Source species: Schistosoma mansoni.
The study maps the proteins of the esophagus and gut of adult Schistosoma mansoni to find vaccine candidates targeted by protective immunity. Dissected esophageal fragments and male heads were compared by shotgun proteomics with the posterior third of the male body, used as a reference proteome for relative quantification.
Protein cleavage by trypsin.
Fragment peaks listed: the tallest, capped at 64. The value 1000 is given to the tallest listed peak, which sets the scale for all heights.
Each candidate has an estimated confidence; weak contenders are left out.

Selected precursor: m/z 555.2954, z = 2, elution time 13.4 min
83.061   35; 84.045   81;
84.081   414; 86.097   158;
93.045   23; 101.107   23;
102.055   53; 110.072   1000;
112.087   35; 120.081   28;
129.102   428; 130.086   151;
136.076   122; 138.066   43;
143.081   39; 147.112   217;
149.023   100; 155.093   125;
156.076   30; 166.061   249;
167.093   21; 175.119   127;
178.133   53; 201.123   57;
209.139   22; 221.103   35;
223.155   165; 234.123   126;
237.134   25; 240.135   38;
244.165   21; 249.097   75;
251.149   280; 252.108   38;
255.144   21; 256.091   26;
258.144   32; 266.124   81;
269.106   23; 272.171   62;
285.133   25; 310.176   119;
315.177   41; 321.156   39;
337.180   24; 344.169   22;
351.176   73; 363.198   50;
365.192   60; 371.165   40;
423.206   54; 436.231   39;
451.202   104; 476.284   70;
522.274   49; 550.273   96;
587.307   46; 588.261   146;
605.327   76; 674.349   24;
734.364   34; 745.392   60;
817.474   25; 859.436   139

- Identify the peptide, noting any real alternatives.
  IHNAAGHVYK
Certainty: 0.99

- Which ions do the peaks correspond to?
  110.072 → immonium H
129.102 → y1-H2O
84.081 → immonium K-NH3
251.149 → b2
147.112 → y1
223.155 → a2
86.097 → immonium L/I
130.086 → y1-NH3
859.436 → y8
136.076 → immonium Y
310.176 → y2
266.124 → internal AGH
351.176 → b7(2+)
365.192 → b3
745.392 → y7
143.081 → internal AA
436.231 → b4
252.108 → internal HN
237.134 → internal HV
674.349 → y6
101.107 → immonium K
209.139 → internal HV-CO

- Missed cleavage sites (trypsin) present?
  No missed sites.

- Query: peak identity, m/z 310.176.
  mz=310.176; ion=y2; description=the last 2 residues (YK), charge 1+